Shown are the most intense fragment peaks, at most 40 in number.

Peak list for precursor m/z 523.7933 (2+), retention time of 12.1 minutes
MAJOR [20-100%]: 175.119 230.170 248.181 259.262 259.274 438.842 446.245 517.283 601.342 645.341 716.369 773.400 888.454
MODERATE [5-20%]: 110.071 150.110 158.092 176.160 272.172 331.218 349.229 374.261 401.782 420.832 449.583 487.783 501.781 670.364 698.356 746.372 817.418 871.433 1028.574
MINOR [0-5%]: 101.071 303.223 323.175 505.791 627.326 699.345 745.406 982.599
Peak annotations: 175.119 is y1+, 601.342 is y5+, 716.369 is y6+, 331.218 is b1+, 446.245 is b2+, 517.283 is b3+, 645.341 is b4+, 773.400 is b5+, 158.092 is y1-NH3+, 699.345 is y6-NH3+, 627.326 is b4-H2O+, 303.223 is a1+, 745.406 is a5+, 101.071 is immonium Q, 230.170 is intact tag
Candidate: [+229.1629]-TN[+0.9840]AQQVR (prob. 0.99)
Precursor error: +0.1 ppm; Intensity explained: 47%; Bonds covered: 6 of 6; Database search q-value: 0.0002; Order not fixed by the main ion series: none

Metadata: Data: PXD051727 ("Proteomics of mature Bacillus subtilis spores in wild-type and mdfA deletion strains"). The specimen is from Bacillus subtilis PY79. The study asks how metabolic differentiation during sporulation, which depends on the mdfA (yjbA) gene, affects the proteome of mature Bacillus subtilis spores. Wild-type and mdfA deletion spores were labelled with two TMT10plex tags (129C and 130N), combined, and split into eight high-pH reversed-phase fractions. Conditions of this sample: strain: PY79; material: mature spores; extract: high pH reversed-phase peptide fraction; fraction: 3. Proteins were cut into peptides with trypsin. Acquired on Orbitrap Fusion.